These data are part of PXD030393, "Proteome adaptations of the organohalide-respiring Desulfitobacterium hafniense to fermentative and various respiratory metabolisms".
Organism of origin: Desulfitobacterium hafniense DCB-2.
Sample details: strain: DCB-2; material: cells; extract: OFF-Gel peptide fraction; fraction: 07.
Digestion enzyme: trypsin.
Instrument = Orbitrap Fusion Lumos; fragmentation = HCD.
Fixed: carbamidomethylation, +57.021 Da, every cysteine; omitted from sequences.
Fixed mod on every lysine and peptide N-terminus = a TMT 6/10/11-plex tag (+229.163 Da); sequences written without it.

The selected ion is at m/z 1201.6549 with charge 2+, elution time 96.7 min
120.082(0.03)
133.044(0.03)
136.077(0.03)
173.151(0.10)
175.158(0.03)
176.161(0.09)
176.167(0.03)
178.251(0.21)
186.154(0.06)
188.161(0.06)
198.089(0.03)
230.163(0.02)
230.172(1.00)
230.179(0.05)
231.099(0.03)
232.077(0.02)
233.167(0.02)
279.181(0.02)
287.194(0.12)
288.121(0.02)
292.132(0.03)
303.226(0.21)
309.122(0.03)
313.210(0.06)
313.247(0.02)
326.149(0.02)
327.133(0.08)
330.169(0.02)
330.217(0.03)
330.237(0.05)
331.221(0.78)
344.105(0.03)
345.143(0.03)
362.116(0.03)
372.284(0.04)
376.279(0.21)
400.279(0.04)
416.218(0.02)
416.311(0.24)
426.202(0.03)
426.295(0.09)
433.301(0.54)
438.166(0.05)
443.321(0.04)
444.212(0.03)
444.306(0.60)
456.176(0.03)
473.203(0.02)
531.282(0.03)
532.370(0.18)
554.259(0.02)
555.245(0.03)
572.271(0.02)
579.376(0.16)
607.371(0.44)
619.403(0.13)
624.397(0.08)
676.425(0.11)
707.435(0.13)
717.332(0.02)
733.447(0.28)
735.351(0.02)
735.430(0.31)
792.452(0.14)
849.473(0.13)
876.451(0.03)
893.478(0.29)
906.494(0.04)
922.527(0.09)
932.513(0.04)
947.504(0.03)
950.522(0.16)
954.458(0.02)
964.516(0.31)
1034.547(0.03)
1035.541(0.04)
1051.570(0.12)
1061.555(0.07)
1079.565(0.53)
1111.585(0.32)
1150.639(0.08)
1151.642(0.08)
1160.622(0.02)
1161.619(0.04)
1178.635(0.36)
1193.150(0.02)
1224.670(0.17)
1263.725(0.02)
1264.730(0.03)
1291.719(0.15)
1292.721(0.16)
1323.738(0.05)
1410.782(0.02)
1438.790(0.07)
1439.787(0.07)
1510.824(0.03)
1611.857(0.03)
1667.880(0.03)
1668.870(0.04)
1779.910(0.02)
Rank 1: TIYQGGTEVIFACGGSVGK
ID confidence: almost certain, 99%
PTMs: only the fixed ones; Molecular formula: C101[13C]8H174N24[15N]2O32S; Calculated mass: 2401.2717 Da; Mass error: +9.8 ppm; Backbone bonds with an ion: 18 of 18; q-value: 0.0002; Protein: Basic membrane lipoprotein (Dhaf_2259, B8FSS9); Residues: 235-253; Order not fixed by the main ion series: none
Fragment ions: 376.279 (y1); 433.301 (y2); 532.370 (y3); 619.403 (y4); 676.425 (y5); 733.447 (y6); 893.478 (y7); 964.516 (y8); 1111.585 (y9); 1224.670 (y10); 1323.738 (y11); 1667.880 (y15); 331.221 (b1); 444.306 (b2); 607.371 (b3); 735.430 (b4); 792.452 (b5); 849.473 (b6); 950.522 (b7); 1079.565 (b8); 1178.635 (b9); 1291.719 (b10); 1438.790 (b11); 876.451 (y7-NH3); 426.295 (b2-H2O); 932.513 (b7-H2O); 1061.555 (b8-H2O); 1160.622 (b9-H2O); 303.226 (a1); 416.311 (a2); 579.376 (a3); 707.435 (a4); 922.527 (a7); 1051.570 (a8); 1150.639 (a9); 1263.725 (a10); 1193.150 (precursor-NH3 2+); 231.099 (internal TE); 232.077 (internal AC); 288.121 (internal GTE); 292.132 (internal YQ); 330.169 (internal TEV); 345.143 (internal GGTE); 362.116 (internal CGGS); 120.082 (immonium F); 133.044 (immonium C(cam)); 136.077 (immonium Y); 230.172 (cleaved tag); 1151.642 (a9 isotope); 1264.730 (a10 isotope); 1292.721 (b10 isotope); 1439.787 (b11 isotope); 1668.870 (y15 isotope)